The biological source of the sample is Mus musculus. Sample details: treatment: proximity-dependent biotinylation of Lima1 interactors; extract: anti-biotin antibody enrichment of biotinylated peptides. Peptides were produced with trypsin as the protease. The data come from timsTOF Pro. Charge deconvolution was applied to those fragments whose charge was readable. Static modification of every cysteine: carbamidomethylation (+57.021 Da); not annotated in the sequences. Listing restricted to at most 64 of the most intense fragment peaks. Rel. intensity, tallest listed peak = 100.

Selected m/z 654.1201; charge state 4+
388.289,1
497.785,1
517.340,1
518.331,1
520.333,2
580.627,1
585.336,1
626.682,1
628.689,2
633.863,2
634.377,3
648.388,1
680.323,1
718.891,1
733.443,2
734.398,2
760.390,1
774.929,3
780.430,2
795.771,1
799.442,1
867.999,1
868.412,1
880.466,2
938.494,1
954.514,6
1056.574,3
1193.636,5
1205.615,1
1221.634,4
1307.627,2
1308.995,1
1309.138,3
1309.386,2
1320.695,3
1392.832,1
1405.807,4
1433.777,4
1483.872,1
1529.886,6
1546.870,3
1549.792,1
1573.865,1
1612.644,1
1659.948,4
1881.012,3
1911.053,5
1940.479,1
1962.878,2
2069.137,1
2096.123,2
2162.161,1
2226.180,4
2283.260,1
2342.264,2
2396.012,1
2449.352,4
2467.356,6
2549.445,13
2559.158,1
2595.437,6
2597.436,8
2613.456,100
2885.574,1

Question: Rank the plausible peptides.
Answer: IRHLNVM[Oxidation]GFHVILIHNWELKK
Match probability: 99%

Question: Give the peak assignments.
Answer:
388.289,y3
517.340,y4
520.333,b4
634.377,b5
733.443,b6
780.430,b19+++
799.442,y6-H2O
880.466,b7
954.514,y7
1193.636,a10
1221.634,b10
1320.695,b11
1392.832,y11
1433.777,b12
1529.886,y12
1546.870,b13
1659.948,b14
1881.012,y15
1911.053,b16
2162.161,b18-CH4SO
2226.180,b18
2449.352,b20-H2O
2467.356,b20
2613.456,parent

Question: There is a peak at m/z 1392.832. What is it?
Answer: m/z 1392.832: y11, the last 11 residues (VILIHNWELKK), charge 1+.

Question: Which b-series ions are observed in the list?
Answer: b4, b5, b6, b7, b10, b11, b12, b13, b14, b16, b18, b19 and b20.

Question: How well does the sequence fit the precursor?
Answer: The calculated m/z equals 654.1204; accordingly, the error equals -0.5 ppm.